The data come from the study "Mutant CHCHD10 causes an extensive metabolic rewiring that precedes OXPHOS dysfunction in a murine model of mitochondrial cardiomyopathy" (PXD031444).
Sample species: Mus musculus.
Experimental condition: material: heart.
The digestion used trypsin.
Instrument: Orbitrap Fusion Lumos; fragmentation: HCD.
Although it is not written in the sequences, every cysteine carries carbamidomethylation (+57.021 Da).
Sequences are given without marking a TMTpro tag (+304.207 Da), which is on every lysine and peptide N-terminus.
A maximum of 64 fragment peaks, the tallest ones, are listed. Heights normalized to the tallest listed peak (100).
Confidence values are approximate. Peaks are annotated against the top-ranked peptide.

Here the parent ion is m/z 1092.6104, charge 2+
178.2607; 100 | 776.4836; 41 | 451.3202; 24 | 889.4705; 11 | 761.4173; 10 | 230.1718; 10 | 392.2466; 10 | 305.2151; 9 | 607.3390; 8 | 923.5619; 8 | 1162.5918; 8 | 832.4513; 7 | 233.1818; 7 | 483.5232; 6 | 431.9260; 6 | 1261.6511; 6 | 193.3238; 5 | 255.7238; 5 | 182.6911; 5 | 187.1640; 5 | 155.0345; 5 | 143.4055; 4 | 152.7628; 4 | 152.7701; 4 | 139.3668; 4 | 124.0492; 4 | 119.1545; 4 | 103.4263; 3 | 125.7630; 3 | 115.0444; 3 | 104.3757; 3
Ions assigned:
* 451.3202 = y_1 +K
* 776.4836 = y_4 +PLD
* 923.5619 = y_5 +F
* 392.2466 = b_1 +S
* 607.3390 = b_4 +TGG
* 761.4173 = b_6 +PG
* 832.4513 = b_7 +A
* 889.4705 = b_8 +G
* 1162.5918 = b_10 +LC
* 1261.6511 = b_11 +V
* 305.2151 = cleaved tag
Leading candidate: STGGPGAGLCVFPLDK - highly likely, 90%
Modified residues: only the fixed ones
Molecular formula: C85[13C]14H160N20[15N]4O28S
Calculated mass: 2183.1906 Da
Source protein: Plexin-B2 (Plxnb2, B2RXS4)
Organism: Mus musculus
Observed mass: 2183.206 Da